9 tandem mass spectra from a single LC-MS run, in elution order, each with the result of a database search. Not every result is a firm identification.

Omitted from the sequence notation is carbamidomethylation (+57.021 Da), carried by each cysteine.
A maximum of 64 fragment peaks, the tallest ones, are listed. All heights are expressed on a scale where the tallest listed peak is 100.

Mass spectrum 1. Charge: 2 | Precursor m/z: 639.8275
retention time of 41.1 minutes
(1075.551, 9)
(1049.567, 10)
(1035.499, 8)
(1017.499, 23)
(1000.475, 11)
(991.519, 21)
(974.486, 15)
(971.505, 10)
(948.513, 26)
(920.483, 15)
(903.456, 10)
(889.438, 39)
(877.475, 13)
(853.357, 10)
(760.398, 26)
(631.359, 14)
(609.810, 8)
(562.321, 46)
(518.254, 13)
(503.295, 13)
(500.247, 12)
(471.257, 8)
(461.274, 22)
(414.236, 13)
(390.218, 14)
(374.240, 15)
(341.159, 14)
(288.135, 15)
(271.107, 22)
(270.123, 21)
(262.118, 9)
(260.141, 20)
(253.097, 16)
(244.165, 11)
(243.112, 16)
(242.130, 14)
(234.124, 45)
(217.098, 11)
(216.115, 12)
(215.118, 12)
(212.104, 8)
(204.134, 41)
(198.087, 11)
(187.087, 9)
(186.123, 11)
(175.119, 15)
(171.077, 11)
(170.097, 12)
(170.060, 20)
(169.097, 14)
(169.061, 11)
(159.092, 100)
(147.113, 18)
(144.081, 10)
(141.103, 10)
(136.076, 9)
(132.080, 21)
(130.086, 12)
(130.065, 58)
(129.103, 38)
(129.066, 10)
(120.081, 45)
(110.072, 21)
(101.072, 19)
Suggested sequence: WTASN[+0.9840]RTSGLGK (50%); or WTASNR[+0.9840]TSGLGK (45%)
Positional isomers that this scan does not fully resolve.
Peak identities (top candidate):
129.103	y1-H2O
130.086	y1-NH3
147.113	y1
159.092	Imm-W
186.123	y2-H2O
204.134	y2
260.141	a2
270.123	b2-H2O
288.135	b2
341.159	b3-H2O
374.240	y4
461.274	y5
562.321	y6
903.456	y9-NH3
920.483	y9
974.486	y10-NH3
991.519	y10

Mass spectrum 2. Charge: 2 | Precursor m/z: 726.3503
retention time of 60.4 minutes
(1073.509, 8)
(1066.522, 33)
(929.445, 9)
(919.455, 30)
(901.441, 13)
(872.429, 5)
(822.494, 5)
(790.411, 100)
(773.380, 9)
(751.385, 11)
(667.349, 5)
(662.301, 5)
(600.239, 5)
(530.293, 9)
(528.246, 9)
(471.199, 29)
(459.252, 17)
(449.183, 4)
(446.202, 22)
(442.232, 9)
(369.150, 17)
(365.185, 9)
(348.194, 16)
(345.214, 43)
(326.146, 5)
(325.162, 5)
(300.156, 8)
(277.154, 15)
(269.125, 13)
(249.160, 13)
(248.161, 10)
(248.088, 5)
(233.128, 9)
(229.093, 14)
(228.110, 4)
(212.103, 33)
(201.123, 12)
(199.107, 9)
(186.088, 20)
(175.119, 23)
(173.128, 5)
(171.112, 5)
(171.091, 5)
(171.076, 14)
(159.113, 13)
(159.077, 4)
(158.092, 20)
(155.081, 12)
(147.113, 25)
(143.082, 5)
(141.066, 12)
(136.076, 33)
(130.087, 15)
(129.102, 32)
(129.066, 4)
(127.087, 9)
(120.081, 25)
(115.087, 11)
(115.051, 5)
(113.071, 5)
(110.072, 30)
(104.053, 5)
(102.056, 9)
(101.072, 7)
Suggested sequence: GGNR[+0.9840]FEPYANPTK (95%)
Peak identities:
102.056	Imm-E
115.051	b2
120.081	Imm-F
129.102	y1-H2O
130.087	y1-NH3
136.076	Imm-Y
147.113	y1
158.092	internal AN-CO
171.112	internal PT-CO
186.088	internal AN
199.107	internal PT
212.103	internal NP
229.093	b3
248.161	y2
345.214	y3
369.150	b4-NH3
442.232	y4-NH3
446.202	internal PYAN
530.293	y5
773.380	y7-NH3
790.411	y7
901.441	y8-H2O
919.455	y8
1066.522	y9

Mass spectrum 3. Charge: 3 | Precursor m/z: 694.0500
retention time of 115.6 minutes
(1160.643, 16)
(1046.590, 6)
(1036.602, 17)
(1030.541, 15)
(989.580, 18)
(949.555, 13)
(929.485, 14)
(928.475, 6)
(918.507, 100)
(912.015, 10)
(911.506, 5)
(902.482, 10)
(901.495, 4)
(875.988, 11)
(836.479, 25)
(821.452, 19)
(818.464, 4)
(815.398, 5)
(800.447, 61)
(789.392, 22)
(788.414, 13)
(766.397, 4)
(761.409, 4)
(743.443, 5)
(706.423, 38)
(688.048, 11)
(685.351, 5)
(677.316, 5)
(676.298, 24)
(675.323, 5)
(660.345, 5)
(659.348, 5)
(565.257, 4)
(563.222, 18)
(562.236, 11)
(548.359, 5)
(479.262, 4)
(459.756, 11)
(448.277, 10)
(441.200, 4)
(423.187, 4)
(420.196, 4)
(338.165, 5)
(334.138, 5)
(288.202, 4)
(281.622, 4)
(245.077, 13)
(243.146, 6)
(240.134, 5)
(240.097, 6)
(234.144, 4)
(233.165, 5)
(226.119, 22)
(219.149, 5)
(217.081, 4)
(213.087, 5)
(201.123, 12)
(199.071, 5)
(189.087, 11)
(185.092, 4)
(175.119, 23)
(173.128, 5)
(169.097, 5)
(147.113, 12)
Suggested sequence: QQAHDLLINKPDGTFLLR at M+1 (90%)
Peak identities:
175.119	y1
185.092	internal PD-CO
213.087	internal PD
240.097	b2-NH3
243.146	internal NK
281.622	b5-H2O++
288.202	y2
338.165	b6-H2O++
459.756	y8++
479.262	internal HDLL
548.359	y4
562.236	b5-H2O
563.222	b5-NH3
675.323	b6-H2O
676.298	b6-NH3
688.048	precursor-NH3+++
706.423	y6
766.397	b14++
788.414	b7-H2O
789.392	b7-NH3
821.452	y7
901.495	b8-H2O
902.482	b8-NH3
912.015	y16++
918.507	y8
1046.590	y9
1160.643	y10

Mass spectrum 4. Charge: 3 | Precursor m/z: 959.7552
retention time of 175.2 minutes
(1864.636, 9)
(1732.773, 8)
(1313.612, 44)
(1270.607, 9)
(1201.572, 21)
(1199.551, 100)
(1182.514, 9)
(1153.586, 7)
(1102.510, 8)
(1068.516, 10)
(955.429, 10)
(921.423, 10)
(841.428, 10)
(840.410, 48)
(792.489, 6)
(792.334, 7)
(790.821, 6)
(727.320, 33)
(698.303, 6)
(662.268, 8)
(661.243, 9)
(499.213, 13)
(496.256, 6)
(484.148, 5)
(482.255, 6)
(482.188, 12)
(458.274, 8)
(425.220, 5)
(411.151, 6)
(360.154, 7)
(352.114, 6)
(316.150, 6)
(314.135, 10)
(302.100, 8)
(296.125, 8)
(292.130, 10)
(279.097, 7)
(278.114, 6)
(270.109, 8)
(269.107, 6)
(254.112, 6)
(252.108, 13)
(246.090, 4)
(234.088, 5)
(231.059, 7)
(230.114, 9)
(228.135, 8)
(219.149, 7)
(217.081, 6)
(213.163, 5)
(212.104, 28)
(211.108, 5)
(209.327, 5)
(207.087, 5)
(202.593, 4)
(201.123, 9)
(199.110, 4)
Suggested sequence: NPTDAYQLNYDMHNPFDICAASYR at M+1 (90%)
Peak identities:
199.110	internal PT
212.104	b2
217.081	internal TD
228.135	internal LN
230.114	internal AAS
252.108	internal HN
269.107	internal MH
278.114	internal NY
279.097	internal YD
292.130	internal YQ
296.125	b3-NH3
314.135	internal PTD
360.154	internal PFD
411.151	b4-NH3
425.220	y3
482.188	b5-NH3
496.256	y4
499.213	b5
662.268	b6
727.320	y6
840.410	y7
955.429	y8
1102.510	y9
1182.514	y10-NH3
1199.551	y10
1313.612	y11

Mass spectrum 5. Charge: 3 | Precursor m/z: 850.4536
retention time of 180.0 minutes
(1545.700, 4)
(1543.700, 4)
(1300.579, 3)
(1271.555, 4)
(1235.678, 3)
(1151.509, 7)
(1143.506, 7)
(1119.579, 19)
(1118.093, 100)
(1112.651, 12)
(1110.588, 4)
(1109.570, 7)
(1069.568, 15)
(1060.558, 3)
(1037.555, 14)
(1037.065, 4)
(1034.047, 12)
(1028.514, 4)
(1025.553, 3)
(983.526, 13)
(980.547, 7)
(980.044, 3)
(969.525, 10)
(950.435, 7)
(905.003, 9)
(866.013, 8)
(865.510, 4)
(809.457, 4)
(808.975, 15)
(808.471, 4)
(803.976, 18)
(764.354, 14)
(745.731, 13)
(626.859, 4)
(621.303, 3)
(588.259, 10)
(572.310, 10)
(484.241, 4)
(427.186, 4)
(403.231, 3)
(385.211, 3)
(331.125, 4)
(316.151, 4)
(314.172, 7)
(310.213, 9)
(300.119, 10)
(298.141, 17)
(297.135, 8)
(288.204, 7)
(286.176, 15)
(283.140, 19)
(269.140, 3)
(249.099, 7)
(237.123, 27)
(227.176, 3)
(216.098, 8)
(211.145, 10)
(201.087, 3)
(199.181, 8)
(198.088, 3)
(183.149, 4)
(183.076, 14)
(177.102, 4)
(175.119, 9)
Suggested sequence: [+43.0058]-SAIPAEESDQLLIRPLGAGQEVGR (90%)
Peak identities:
175.119	y1
298.141	internal PAE
331.125	internal SDQ
427.186	internal PAEE
626.859	y12++
745.731	y21+++
803.976	y15++
905.003	y17++
969.525	y18++
983.526	y10
1034.047	y19++
1060.558	y20-H2O++
1069.568	y20++
1109.570	y21-NH3++
1118.093	y21++
1235.678	y12-NH3

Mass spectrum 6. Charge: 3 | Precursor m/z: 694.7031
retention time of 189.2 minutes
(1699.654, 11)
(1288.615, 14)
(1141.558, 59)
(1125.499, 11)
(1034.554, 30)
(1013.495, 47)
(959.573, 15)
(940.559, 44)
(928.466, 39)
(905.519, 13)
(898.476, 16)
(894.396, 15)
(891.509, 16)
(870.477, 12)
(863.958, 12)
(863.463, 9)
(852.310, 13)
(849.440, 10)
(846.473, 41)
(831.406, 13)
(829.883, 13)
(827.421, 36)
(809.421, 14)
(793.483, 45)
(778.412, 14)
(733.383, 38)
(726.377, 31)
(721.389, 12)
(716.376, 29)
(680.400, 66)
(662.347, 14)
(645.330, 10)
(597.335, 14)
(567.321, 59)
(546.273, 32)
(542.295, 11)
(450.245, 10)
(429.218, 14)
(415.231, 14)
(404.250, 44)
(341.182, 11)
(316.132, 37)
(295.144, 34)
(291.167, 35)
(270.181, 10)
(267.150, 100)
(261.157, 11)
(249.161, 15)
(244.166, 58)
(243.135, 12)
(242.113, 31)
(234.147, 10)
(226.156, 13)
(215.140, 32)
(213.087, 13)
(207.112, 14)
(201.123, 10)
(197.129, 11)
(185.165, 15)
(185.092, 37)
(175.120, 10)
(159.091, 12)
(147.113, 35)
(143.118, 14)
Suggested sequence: RPELTETADQFILYLGSK at M+1 (90%)
Peak identities:
147.113	y1
234.147	y2
291.167	y3
404.250	y4
567.321	y5
597.335	b5
680.400	y6
726.377	b6
793.483	y7
809.421	b7-H2O
827.421	b7
870.477	a8
898.476	b8
940.559	y8
1013.495	b9
1141.558	b10
1288.615	b11

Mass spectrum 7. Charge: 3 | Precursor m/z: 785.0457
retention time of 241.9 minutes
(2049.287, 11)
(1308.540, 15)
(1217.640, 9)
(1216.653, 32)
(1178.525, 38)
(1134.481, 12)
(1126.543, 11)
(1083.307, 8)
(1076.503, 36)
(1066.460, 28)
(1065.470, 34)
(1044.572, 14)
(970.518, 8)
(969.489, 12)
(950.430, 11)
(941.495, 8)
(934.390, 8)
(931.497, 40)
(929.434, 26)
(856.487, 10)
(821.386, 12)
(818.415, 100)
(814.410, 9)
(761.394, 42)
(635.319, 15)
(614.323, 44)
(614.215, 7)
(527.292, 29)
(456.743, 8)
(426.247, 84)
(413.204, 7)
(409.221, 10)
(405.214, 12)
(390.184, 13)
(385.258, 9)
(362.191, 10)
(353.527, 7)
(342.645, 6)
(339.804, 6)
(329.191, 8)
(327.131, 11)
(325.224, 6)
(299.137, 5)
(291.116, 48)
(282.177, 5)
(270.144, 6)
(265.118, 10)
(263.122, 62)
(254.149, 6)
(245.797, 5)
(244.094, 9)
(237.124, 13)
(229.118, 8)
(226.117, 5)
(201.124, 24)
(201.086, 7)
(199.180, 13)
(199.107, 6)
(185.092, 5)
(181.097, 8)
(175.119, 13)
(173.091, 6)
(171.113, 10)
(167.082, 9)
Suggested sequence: SSPSLDQMFDAEILGFSTPPGR at M+1 (90%)
Peak identities:
175.119	y1
329.191	y3
405.214	internal LGFS
409.221	y4-NH3
413.204	internal PSLD
426.247	y4
527.292	y5
614.323	y6
761.394	y7
818.415	y8
931.497	y9
1044.572	y10
1308.540	b12

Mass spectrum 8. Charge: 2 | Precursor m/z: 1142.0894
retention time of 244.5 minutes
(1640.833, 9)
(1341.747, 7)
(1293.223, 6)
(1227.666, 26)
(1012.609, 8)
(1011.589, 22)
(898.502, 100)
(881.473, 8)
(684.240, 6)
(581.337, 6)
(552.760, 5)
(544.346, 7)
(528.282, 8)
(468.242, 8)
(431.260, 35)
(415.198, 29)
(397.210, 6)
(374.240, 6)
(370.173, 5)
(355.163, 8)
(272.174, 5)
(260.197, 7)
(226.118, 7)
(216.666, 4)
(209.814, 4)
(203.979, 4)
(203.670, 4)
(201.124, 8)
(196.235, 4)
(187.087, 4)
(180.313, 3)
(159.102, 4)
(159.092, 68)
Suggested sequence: DLWLDGNQLSELPQEIGNLK at M+1 (90%)
Peak identities:
159.092	Imm-W
201.124	a2
226.118	internal PQ
260.197	y2
355.163	internal PQE
374.240	y3
415.198	b3
431.260	y4
468.242	internal ELPQ
528.282	b4
544.346	y5
881.473	y8-NH3
898.502	y8
1011.589	y9
1227.666	y11

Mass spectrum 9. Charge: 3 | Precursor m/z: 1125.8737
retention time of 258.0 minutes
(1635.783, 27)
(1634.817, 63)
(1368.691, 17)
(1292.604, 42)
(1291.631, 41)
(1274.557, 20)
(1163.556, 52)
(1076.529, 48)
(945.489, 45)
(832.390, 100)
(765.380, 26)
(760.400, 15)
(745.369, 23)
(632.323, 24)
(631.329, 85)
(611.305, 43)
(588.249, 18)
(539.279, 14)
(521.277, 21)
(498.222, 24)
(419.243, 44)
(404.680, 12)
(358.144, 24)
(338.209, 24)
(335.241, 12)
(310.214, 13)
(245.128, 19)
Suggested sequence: [-17.0265]-QLLSNPEMMVQIMENPFVQSMLSNPDLMR (90%)
Peak identities:
245.128	internal PF
310.214	a3
338.209	b3
358.144	internal PEM
419.243	y3
521.277	b5-H2O
539.279	b5
631.329	y5
745.369	y6
765.380	b7
832.390	y7
945.489	y8
1076.529	y9
1163.556	y10
1291.631	y11
1634.817	y14

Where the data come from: In terms of species, the sample is from Homo sapiens. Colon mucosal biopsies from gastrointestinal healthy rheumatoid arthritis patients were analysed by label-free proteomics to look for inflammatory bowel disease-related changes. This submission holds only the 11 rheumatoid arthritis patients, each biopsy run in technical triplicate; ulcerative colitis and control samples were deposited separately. Sample conditions: material: colon mucosa biopsy; clinical group: rheumatoid arthritis, gastrointestinal healthy; method: label-free LC-MS/MS, Q Exactive Plus, positive DDA. enzyme=trypsin. Fragmentation technique: HCD.